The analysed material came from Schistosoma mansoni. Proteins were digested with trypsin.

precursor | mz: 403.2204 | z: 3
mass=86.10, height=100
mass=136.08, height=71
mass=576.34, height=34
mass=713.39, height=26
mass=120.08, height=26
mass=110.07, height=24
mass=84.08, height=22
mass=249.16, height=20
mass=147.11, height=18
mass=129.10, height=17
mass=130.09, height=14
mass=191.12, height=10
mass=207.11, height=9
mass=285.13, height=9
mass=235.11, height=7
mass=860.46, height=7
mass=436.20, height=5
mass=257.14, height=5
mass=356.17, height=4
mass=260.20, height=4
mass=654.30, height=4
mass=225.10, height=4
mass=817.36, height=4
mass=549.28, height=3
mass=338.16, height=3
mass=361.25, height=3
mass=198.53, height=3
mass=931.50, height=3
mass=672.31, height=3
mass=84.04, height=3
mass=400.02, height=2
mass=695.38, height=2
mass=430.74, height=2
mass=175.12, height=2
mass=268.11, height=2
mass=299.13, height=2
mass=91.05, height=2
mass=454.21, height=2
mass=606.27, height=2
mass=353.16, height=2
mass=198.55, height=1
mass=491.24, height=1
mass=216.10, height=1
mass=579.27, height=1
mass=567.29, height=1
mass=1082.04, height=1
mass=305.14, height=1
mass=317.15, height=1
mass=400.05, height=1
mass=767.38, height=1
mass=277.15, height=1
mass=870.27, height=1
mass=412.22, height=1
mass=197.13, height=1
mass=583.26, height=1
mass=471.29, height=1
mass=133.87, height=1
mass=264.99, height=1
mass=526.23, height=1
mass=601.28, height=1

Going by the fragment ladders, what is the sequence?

The precursor, m/z 403.2204 with charge state 3+, has neutral mass 1206.639 Da.

Take water plus a proton (19.018) as the start and read the y series from the C-terminus:
y1 147.11: +128.09 = K
y2 260.20: +113.09 = L/I
y3 361.25: +101.05 = T
y5 576.34: +215.09 = maybe N + T, or Q + S; order not shown
y6 713.39: +137.05 = H
y7 860.46: +147.07 = F
y8 931.50: +71.04 = A
Beyond the last y ion, up to the whole peptide (MH+): 276.15 = maybe L/I + Y; order not shown

Sequence with mass gaps: <276.15>AFH<215.09>TLK. Each L may be isoleucine.

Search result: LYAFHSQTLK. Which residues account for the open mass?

276.15: LY, 276.147 by calculation
215.09: SQ, 215.091 by calculation
The peptide's calculated mass is 1206.640 Da.

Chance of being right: 0.99
Peak annotations: 147.11 y1, 260.20 y2, 361.25 y3, 576.34 y5, 713.39 y6, 860.46 y7, 430.74 y7++, 931.50 y8, 277.15 b2, 129.10 y1-H2O, 130.09 y1-NH3, 471.29 y4-H2O, 695.38 y6-H2O, 249.16 a2, 207.11 int YA-CO, 216.10 int SQ, 225.10 int HS, 235.11 int YA, 257.14 int FH-CO, 285.13 int FH, 299.13 int SQT-H2O, 317.15 int SQT, 353.16 int HSQ, 356.17 int AFH, 454.21 int HSQT, 84.04 imm Q-NH3, 84.08 imm K-NH3, 86.10 imm L/I, 110.07 imm H, 120.08 imm F, 136.08 imm Y